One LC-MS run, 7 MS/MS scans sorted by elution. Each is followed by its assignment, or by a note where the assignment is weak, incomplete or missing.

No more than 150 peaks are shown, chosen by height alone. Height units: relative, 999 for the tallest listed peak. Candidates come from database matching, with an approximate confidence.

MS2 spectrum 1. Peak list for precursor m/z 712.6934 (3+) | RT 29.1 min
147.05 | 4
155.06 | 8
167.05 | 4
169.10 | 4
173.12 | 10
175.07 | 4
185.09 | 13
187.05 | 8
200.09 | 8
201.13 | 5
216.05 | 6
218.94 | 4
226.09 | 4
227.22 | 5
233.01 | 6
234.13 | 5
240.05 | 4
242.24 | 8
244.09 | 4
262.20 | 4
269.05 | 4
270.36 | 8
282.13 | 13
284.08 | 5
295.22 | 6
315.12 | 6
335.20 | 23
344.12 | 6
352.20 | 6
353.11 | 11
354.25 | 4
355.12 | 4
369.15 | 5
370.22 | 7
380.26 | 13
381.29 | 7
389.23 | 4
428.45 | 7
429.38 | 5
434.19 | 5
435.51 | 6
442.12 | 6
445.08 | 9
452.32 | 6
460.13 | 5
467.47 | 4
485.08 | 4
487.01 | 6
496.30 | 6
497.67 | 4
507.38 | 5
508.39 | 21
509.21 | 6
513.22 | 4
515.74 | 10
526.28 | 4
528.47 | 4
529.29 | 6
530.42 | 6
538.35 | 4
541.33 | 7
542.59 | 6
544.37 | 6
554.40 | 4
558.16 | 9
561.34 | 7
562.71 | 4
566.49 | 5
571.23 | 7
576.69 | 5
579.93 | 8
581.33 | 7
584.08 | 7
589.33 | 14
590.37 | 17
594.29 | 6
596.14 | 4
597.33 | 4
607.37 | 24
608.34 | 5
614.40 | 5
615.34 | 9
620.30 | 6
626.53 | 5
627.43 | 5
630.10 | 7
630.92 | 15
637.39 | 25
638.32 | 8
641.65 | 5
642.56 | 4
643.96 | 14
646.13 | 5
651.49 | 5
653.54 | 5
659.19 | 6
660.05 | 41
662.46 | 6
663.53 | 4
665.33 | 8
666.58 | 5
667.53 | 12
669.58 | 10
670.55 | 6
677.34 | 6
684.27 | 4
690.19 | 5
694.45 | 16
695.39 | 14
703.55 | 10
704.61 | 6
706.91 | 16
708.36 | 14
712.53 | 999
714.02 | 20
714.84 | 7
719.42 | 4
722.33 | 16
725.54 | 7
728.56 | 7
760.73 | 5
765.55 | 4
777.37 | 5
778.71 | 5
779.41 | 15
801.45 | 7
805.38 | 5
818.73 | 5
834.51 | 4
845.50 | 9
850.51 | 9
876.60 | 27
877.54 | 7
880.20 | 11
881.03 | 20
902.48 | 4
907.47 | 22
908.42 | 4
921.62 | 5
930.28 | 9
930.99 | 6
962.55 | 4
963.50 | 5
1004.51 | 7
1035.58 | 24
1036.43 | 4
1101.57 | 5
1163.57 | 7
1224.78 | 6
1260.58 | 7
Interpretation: LR(+10)GDAAAGPGPGAGAGAAAEPEPR(+10)
Assignment confidence: 99%
Other contenders: none close
Annotated peaks: y(1)+ (185.09); y(2)+ (282.13); y(4)+ (508.39); y(5)+ (637.39); y(6)+ (708.36); y(7)+ (779.41); y(8)+ (850.51); y(9)+ (907.47); y(11)+ (1035.58); y(13)+ (1163.57); y(14)+ (1260.58); y(14)++ (630.92); b(4)+ (452.32); b(6)+ (594.29); b(7)+ (665.33); b(8)+ (722.33); b(10)+ (876.60); b(12)++ (515.74); b(13)+ (1101.57); b(14)++ (579.93); b(15)++ (615.34); b(16)++ (643.96); p-H2O+++ (706.91); y(4)+ isotope (509.21); y(5)+ isotope (638.32); b(10)+ isotope (877.54); y(9)+ isotope (908.42); y(11)+ isotope (1036.43)

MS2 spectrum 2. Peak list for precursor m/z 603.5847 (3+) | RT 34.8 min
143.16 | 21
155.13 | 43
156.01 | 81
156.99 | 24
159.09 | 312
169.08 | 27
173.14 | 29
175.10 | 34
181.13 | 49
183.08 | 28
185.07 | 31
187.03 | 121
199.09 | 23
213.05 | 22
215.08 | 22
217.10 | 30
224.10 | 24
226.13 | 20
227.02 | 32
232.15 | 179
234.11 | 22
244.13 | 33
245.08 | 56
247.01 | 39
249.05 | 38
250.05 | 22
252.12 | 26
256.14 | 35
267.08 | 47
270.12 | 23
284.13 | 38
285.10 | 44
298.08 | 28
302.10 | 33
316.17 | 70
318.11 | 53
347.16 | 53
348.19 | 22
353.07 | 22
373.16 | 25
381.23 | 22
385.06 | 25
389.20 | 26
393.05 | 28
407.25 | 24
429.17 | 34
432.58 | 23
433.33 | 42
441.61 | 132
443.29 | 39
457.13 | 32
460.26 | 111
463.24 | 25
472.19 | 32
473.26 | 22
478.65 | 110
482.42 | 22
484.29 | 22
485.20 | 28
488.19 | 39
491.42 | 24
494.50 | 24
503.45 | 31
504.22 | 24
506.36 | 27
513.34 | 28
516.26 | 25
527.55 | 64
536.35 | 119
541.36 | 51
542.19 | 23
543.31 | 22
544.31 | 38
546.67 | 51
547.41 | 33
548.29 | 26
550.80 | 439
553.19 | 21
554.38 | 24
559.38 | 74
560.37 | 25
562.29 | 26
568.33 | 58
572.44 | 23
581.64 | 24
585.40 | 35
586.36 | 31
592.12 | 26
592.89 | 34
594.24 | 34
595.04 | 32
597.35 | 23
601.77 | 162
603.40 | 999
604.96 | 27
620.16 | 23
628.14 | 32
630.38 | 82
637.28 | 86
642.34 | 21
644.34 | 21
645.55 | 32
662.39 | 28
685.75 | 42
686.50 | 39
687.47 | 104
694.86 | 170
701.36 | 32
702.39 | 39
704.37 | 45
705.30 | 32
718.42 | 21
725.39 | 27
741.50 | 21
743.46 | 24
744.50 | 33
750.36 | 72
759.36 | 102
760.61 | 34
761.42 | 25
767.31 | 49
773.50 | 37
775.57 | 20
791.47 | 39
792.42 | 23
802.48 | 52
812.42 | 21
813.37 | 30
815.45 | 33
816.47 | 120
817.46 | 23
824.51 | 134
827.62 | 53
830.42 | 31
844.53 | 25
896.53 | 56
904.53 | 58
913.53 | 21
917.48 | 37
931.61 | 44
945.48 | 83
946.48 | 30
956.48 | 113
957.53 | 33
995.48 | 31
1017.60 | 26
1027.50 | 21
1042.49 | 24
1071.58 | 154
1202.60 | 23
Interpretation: (cam)-DAEDAMDAMDGAVLDGR
Assignment confidence: 60%
Other contenders: DAED(cam)AMDAMDGAVLDGR, 10%; DAEDAM(cam)DAMDGAVLDGR, 5%; DAEDAMDAM(cam)DGAVLDGR, 5%
Localization is not certain.
Annotated peaks, taking the likeliest candidate: y(1)+ (175.10); y(2)+ (232.15); y(3)+ (347.16); y(4)+ (460.26); y(5)+ (559.38); y(6)+ (630.38); y(7)+ (687.47); y(8)+ (802.48); b(1)+ (173.14); b(2)+ (244.13); b(3)+ (373.16); b(4)+ (488.19); y(4)-NH3+ (443.29); y(5)-H2O+ (541.36); b(2)-H2O+ (226.13); y(5)-H2O+ isotope (542.19)

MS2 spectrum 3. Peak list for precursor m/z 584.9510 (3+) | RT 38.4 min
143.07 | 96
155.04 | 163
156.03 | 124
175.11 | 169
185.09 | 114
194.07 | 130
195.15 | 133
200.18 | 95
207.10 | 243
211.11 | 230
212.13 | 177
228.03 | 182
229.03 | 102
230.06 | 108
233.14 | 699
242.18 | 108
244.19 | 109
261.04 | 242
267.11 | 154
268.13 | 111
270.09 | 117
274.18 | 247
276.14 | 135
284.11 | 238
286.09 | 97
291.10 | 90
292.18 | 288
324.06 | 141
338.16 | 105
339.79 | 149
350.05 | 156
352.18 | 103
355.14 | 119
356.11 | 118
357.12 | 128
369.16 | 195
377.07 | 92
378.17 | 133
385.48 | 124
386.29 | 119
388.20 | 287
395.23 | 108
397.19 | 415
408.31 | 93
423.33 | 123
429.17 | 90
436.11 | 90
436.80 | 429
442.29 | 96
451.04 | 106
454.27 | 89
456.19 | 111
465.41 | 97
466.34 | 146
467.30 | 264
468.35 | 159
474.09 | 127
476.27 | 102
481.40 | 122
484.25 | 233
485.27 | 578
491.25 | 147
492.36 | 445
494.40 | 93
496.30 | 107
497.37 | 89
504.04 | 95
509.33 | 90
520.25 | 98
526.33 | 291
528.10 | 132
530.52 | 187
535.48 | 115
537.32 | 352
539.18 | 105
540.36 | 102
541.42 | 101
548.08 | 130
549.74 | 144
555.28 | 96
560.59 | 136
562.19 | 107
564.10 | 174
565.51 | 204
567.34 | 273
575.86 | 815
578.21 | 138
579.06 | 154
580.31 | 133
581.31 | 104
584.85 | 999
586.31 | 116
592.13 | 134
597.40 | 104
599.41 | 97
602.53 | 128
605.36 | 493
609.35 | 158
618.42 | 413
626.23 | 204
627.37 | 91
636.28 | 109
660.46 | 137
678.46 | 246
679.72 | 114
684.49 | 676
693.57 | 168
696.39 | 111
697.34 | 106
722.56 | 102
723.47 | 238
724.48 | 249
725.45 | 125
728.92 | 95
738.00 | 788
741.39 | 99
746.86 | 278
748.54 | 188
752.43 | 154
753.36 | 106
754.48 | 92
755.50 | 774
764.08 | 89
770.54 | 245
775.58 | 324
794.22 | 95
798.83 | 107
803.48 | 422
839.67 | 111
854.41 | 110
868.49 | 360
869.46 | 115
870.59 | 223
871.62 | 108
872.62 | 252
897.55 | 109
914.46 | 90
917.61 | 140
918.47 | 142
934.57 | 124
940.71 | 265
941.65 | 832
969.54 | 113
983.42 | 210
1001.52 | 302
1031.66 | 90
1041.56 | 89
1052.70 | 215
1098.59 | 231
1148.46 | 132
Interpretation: FLQEHGSDSFLAEHK(+8)
Assignment confidence: 99%
Other contenders: none close
Annotated peaks: y(1)+ (155.04); y(2)+ (292.18); y(4)+ (492.36); y(5)+ (605.36); y(6)+ (752.43); y(9)+ (1041.56); y(10)+ (1098.59); y(11)++ (618.42); y(13)++ (746.86); y(14)++ (803.48); b(8)+ (914.46); b(9)+ (1001.52); b(10)+ (1148.46); a(2)+ (233.14)

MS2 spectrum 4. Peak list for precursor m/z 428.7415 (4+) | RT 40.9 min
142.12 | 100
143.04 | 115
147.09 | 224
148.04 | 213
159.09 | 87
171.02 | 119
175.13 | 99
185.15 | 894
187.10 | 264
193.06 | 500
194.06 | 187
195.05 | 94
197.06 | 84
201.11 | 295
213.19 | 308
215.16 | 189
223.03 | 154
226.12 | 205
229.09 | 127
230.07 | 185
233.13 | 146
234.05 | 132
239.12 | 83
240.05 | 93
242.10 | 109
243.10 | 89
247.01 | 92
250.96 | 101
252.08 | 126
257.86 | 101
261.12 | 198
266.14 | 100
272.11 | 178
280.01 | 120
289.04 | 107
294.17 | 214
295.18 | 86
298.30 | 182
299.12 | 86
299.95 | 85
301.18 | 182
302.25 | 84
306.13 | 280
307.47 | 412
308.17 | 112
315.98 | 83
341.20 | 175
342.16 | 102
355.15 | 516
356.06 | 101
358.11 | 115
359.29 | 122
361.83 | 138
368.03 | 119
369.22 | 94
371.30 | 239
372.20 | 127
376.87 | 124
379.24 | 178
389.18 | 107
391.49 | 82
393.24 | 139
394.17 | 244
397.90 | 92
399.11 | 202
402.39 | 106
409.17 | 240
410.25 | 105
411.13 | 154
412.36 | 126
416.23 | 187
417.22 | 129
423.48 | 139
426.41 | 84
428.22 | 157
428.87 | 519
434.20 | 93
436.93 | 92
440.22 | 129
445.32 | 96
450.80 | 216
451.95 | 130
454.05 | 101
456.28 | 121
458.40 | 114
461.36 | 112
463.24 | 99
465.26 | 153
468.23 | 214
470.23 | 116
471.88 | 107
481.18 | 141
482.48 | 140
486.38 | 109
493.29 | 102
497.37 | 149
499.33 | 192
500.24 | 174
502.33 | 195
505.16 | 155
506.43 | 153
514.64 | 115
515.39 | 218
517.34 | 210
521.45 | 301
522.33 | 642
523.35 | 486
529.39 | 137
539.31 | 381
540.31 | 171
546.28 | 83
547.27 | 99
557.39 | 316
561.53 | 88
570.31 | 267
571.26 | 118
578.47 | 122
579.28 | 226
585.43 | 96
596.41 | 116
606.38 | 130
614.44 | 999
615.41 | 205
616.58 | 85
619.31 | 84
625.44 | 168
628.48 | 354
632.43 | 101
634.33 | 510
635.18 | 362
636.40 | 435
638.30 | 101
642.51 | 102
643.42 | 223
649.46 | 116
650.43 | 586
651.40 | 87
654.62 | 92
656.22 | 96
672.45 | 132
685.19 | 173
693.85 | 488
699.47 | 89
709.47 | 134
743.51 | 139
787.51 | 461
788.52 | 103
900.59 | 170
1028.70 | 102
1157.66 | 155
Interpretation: LVLTQEQLHQLHSR(+10)
Assignment confidence: 99%
Other contenders: none close
Annotated peaks: y(1)+ (185.15); y(2)+ (272.11); y(3)+ (409.17); y(4)+ (522.33); y(5)+ (650.43); y(6)+ (787.51); y(7)+ (900.59); y(7)++ (450.80); y(9)+ (1157.66); y(9)++ (579.28); y(11)++ (693.85); b(2)+ (213.19); a(3)+ (298.30); y(10)++ or b(11)-H2O++ (643.42); y(5)+ isotope (651.40); y(6)+ isotope (788.52)

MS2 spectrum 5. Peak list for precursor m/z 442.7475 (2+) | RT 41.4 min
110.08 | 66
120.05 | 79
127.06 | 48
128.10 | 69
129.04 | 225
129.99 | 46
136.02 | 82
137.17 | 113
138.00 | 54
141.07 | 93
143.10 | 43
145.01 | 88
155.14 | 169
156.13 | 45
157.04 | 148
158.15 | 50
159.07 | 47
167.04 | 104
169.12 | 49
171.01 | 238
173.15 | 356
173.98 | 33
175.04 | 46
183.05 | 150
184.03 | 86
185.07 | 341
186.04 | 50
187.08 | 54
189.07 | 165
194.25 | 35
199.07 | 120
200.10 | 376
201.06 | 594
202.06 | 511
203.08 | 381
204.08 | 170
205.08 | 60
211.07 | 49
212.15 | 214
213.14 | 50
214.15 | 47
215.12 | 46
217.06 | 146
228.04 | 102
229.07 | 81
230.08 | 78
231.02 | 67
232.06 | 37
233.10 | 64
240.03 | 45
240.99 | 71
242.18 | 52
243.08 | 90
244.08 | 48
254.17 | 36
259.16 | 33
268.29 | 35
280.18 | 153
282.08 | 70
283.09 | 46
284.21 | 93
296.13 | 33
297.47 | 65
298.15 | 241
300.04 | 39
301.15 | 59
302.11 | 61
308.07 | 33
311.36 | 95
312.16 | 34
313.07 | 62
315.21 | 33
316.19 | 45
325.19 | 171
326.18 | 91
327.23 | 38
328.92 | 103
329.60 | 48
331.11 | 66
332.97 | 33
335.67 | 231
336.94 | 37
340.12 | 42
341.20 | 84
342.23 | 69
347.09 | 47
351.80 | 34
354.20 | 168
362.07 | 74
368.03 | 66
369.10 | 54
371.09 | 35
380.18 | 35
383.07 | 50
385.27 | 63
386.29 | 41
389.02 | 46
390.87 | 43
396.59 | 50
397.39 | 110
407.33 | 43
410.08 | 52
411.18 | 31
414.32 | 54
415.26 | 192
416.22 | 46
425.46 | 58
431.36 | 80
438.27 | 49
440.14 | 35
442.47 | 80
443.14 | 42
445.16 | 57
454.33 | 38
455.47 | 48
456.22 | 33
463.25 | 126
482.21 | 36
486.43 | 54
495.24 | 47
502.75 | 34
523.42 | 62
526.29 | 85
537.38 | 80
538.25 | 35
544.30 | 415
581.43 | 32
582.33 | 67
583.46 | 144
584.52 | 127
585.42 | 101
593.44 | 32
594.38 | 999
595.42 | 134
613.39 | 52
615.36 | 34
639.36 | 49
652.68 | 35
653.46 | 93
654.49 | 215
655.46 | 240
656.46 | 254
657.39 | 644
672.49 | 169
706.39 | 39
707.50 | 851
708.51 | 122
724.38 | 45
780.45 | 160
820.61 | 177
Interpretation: NLIEVMR(+10)
Assignment confidence: 70%
Other contenders: none close
Annotated peaks: y(1)+ (185.07); y(2)+ (316.19); y(3)+ (415.26); y(4)+ (544.30); y(5)+ (657.39); b(2)+ (228.04); b(3)+ (341.20); y(1)-H2O+ (167.04); y(2)-H2O+ (298.15); y(4)-H2O+ (526.29); a(2)+ (200.10); y(3)+ isotope (416.22)

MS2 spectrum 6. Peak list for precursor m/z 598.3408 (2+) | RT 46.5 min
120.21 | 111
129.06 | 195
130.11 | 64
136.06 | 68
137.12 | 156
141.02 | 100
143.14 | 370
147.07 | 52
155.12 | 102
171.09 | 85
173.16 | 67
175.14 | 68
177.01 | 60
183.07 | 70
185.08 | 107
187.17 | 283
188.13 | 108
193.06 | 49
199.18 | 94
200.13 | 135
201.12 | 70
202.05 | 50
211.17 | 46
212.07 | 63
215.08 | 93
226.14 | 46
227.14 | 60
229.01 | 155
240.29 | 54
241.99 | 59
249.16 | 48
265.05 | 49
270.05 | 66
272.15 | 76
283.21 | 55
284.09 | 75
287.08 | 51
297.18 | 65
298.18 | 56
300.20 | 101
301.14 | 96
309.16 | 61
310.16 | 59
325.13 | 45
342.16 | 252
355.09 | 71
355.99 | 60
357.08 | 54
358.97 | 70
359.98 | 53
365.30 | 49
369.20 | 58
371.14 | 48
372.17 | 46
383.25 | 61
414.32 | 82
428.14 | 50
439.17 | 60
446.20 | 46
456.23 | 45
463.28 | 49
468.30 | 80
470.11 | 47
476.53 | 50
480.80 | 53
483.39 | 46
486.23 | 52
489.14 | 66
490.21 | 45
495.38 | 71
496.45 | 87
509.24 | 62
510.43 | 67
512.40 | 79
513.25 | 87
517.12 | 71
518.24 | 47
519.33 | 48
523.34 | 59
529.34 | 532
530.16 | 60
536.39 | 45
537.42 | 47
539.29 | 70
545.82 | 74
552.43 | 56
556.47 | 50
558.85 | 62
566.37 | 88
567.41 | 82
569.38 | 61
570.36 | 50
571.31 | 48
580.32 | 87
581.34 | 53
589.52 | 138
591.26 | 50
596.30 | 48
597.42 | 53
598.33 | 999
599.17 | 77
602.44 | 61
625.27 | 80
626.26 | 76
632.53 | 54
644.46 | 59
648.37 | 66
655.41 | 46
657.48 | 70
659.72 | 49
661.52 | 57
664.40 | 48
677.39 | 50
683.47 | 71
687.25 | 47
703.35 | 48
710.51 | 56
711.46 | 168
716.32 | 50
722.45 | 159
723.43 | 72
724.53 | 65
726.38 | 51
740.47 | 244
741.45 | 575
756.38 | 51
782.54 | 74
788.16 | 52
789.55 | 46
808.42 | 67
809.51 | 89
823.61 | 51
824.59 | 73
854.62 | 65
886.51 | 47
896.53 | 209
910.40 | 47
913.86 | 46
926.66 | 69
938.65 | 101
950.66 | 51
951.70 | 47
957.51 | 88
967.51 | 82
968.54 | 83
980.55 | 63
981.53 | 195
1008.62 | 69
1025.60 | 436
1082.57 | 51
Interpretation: AVSNINTLLDK(+8)
Assignment confidence: 99%
Other contenders: none close
Annotated peaks: y(1)+ (155.12); y(2)+ (270.05); y(3)+ (383.25); y(4)+ (496.45); y(6)+ (711.46); y(7)+ (824.59); y(8)+ (938.65); y(9)+ (1025.60); b(2)+ (171.09); b(9)+ (926.66); a(2)+ (143.14); p-H2O++ (589.52)

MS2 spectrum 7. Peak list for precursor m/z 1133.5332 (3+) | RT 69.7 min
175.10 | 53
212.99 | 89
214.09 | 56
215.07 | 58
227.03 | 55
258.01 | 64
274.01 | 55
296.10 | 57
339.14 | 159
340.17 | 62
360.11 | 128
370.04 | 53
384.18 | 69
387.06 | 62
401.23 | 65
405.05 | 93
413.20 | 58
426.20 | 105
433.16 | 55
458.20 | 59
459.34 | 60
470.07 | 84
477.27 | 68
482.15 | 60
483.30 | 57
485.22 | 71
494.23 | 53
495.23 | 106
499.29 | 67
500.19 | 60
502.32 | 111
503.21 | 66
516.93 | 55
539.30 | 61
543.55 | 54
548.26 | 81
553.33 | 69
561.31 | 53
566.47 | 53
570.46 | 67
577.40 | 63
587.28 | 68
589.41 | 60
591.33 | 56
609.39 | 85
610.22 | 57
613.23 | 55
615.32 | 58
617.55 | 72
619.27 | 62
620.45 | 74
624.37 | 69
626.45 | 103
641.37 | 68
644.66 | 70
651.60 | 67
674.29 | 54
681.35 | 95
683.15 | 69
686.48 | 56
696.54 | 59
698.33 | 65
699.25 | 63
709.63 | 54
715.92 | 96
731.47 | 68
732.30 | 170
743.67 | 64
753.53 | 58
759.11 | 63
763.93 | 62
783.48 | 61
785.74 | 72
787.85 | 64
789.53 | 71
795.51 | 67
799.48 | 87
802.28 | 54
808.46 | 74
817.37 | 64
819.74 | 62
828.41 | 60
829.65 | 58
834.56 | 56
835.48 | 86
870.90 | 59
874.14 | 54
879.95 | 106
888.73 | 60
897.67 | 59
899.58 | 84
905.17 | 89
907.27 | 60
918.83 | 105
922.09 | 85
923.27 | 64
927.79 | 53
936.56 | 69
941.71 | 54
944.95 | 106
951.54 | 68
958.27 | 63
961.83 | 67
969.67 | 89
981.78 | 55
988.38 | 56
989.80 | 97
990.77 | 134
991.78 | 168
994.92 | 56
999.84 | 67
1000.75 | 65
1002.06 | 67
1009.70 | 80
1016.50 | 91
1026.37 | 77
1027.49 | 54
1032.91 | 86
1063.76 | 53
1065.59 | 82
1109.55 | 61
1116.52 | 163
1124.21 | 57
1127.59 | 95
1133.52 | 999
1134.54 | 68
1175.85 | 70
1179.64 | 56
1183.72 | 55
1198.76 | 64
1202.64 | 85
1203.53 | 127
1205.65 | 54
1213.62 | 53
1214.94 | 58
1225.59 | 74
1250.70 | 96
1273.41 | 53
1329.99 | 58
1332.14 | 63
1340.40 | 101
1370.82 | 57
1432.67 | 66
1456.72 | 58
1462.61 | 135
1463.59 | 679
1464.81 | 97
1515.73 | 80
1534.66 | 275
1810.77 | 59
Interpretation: YTIVVSATASDAAPLQYLAPYSGC(cam)SMGEYFR(+10)
Assignment confidence: 90%
Other contenders: none close
Annotated peaks: y(3)+ (495.23); y(4)+ (624.37); y(5)+ (681.35); y(9)+ (1116.52); y(10)+ (1203.53); y(12)+ (1463.59); y(13)+ (1534.66); y(15)+ (1810.77); b(4)+ (477.27); b(8)+ (835.48); b(12)+ (1179.64); b(13)+ or b(24)++ (1250.70)

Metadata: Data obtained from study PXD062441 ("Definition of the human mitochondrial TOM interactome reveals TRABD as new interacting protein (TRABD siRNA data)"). The sample comes from Homo sapiens. The sample: strain: HEK293 Flp-In T-REx; material: whole cell lysate; medium: SILAC DMEM high glucose with 10% dialyzed FBS; time: 72 h after siRNA transfection; silac mix: TRABD siRNA versus non-targeting siRNA. Proteins were proteolysed with trypsin. The peptide ions were fragmented by HCD; the mass spectrometer was Orbitrap Ascend. Low-resolution MS/MS; allow 0.5 m/z on fragment masses.